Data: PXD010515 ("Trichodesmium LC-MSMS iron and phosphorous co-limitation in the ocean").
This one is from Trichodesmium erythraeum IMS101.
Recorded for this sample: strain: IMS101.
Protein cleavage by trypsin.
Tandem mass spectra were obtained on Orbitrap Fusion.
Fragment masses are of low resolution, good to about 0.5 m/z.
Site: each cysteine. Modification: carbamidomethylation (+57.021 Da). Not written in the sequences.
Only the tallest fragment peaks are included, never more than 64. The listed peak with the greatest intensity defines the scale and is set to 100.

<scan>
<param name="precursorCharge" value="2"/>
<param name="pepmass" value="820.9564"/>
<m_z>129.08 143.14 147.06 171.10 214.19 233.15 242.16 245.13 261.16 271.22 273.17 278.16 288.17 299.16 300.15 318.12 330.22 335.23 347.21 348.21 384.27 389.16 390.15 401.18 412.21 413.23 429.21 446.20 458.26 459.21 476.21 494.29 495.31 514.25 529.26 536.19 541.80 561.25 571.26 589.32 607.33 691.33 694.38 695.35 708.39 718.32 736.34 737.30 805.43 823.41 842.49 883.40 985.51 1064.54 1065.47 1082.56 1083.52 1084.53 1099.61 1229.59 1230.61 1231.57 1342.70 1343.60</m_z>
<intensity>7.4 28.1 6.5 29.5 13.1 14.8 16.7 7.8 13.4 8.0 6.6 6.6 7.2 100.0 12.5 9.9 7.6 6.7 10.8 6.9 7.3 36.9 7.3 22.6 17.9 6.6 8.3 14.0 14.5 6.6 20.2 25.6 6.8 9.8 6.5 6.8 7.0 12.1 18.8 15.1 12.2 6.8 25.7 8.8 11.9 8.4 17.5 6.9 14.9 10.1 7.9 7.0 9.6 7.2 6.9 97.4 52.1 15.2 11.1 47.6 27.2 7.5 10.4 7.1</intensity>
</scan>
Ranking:
#1 GLQIFPYQSLFSLK (prob. 0.99)
Modifications: none
Molecular formula: C80H121N17O20
Monoisotopic mass: 1639.8974 Da
Precursor error: +0.5 ppm
Intensity explained: 64%
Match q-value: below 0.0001
Source protein: Patatin (Tery_1796, Q114L9)
Species: Trichodesmium erythraeum
Stretches of unproven order: G1-L2, Y7-Q8, S12-L13
Marked peaks: 129.08 y1-H2O, 143.14 a2, 147.06 y1, 171.10 b2, 242.16 y2-H2O, 271.22 a3, 299.16 b3, 330.22 y3-NH3, 347.21 y3, 384.27 a4, 412.21 b4, 413.23 b4+i, 476.21 y4-H2O, 494.29 y4, 495.31 y4+i, 541.80 y9²⁺, 589.32 y5-H2O, 607.33 y5, 694.38 y6, 695.35 y6+i, 736.34 y12²⁺, 805.43 y7-NH3, 985.51 y8, 1064.54 y9-H2O, 1082.56 y9, 1083.52 y9+i, 1229.59 y10, 1230.61 y10+i, 1342.70 y11, 1343.60 y11+i